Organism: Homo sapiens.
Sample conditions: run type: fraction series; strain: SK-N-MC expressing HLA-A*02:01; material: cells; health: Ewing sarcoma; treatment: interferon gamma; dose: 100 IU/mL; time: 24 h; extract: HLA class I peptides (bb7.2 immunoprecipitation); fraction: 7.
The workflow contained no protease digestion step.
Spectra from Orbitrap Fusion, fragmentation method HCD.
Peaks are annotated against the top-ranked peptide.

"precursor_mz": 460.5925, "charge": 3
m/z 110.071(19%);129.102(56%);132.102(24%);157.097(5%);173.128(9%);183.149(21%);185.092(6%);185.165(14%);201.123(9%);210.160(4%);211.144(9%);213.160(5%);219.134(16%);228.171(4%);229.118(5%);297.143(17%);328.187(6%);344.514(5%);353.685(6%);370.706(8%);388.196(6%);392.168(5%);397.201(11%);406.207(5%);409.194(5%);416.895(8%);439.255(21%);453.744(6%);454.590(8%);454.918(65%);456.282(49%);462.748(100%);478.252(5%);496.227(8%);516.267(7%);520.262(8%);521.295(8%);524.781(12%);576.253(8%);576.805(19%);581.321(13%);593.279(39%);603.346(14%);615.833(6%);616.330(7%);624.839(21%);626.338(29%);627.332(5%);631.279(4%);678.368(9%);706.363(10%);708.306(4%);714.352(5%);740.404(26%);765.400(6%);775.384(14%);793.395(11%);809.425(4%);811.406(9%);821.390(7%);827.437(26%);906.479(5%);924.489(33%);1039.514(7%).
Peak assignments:
m/z 132.102: y1 +L
m/z 219.134: y2 +S
m/z 603.346: y5 +RDI
m/z 740.404: y6 +H
m/z 370.706: y6++
m/z 827.437: y7 +S
m/z 924.489: y8 +P
m/z 462.748: y8++
m/z 1039.514: y9 +D
m/z 520.262: y9++
m/z 576.805: y10++ +L
m/z 626.338: y11++ +V
m/z 228.171: b2 +KV
m/z 456.282: b4 +LD
m/z 524.781: b9++
m/z 581.321: b10++ +I
m/z 624.839: b11++ +S
m/z 201.123: y2-H2O
m/z 809.425: y7-H2O
m/z 906.479: y8-H2O
m/z 453.744: y8-H2O++
m/z 210.160: b2-H2O
m/z 211.144: b2-NH3
m/z 439.255: b4-NH3
m/z 516.267: b9-NH3++
m/z 615.833: b11-H2O++
m/z 616.330: b11-NH3++
m/z 454.590: parent-H2O+++
m/z 454.918: parent-NH3+++
m/z 157.097: int(PS-CO)
m/z 185.092: int(PS)
m/z 185.165: int(VL-CO)
m/z 213.160: int(VL)
m/z 229.118: int(LD)
m/z 328.187: int(VLD)
m/z 409.194: int(HRD)
m/z 478.252: int(PSHR)
m/z 496.227: int(SHRD)
m/z 593.279: int(PSHRD)
m/z 706.363: int(PSHRDI)
m/z 110.071: imm. H
Best hit: KVLDPSHRDISL - 99%
PTMs: none | Formula: C60H102N18O19 | Calculated monoisotopic mass: 1378.7569 Da | Precursor mass error: -0.9 ppm | Matched intensity: 74% | Source protein: Tyrosine-protein kinase JAK1 (JAK1, P23458) | Neutral mass: 1378.756 Da | Residues whose order the peaks leave open: R8-D9